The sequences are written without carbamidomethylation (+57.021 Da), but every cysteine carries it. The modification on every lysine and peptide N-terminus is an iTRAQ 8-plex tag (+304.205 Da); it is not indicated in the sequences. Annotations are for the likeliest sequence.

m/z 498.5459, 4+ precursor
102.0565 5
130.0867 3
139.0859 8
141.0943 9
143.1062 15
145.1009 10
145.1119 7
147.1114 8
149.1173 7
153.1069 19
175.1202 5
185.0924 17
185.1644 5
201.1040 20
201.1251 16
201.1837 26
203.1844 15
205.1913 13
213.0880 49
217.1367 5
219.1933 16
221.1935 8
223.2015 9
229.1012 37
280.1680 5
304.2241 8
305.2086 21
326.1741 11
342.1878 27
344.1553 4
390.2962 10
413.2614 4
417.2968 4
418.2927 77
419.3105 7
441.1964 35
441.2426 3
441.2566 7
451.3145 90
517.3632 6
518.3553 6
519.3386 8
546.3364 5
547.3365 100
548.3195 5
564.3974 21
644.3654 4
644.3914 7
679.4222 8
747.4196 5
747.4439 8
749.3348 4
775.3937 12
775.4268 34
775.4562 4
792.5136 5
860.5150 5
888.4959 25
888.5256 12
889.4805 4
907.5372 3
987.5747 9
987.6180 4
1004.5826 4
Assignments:
y1 +K: 451.3145
y2 +L: 564.3974
y3 +D: 679.4222
y4 +L: 792.5136
y5 +D: 907.5372
y6 +P: 1004.5826
b1 +L: 418.2927
b2 +E: 547.3365
b3 +P: 644.3914
b4 +M: 775.4268
b5 +I: 888.4959
b6 +V: 987.5747
a1: 390.2962
a2: 519.3386
a5: 860.5150
int. PDLD: 441.1964
intact tag: 305.2086
Proposed peptide: LEPMIVPDLDLK
Confidence in the match: 99%
Lower-ranked matches: nothing close
PTMs: only the fixed ones
Chemical formula: C77[13C]14H155N19[15N]2O25S
Calculated monoisotopic mass: 1990.1634 Da
Share of listed intensity explained: 48%
From protein: DDHD domain-containing protein (SEC23IP, A0ABI7X0V6)
Organism: Felis catus
Stretches of unproven order: none

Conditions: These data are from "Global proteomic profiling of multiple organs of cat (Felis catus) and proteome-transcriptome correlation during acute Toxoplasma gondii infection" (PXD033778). The sample was obtained from Felis catus. Sample conditions: time: 7 days post-infection. Digestion protease: trypsin. The instrument in this experiment was TripleTOF 5600.